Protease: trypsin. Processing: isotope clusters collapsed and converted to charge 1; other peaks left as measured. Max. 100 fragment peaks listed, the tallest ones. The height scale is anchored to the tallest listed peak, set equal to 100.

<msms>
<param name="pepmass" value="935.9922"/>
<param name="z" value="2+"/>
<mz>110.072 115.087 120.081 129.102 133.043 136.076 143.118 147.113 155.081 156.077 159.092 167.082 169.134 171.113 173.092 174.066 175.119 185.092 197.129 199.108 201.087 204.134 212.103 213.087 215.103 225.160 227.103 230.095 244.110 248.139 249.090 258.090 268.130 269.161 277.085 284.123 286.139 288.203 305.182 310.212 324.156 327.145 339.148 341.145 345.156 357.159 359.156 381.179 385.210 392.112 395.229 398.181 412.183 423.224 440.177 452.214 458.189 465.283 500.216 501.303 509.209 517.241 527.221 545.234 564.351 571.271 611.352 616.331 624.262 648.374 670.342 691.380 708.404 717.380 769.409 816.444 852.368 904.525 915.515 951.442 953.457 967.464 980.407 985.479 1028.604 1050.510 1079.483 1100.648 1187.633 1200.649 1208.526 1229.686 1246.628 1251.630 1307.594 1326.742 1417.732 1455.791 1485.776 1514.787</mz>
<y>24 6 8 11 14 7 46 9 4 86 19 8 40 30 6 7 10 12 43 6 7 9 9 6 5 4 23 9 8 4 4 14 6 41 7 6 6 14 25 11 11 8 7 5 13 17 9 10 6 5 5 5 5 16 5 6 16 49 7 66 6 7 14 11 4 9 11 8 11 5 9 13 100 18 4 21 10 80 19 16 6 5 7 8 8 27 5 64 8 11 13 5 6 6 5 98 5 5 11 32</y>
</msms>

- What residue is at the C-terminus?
  Arginine (R)

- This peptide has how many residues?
  Residue count: 17.

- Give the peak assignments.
  y1 +R (175.12); y2 +L (288.20); y5 +PPE (611.35); y6 +P (708.40); y8 +PV (904.53); y10 +PV (1100.65); y11 +E (1229.69); y12 +P (1326.74); y13 +E (1455.79); b2 +WG (244.11); b3 +T (345.16); b5 +AE (545.23); y6-17 (691.38); b3-18 (327.15); b4-18 (398.18); b5-18 (527.22); a5 (517.24); internal PEP (324.16); internal GTAE (359.16); internal PEPV (423.22); Imm-W (159.09)

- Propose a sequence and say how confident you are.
  1. WGTAEPEPVPVPPPELR [0.99]

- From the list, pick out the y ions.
  y1, y2, y5, y6, y8, y10, y11, y12 and y13.

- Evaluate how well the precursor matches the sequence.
  Theory gives m/z 935.9885; the error is then +3.9 ppm.

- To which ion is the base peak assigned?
  Peak at m/z 708.404, assigned y6: the last 6 residues (PPPELR), charge 1+.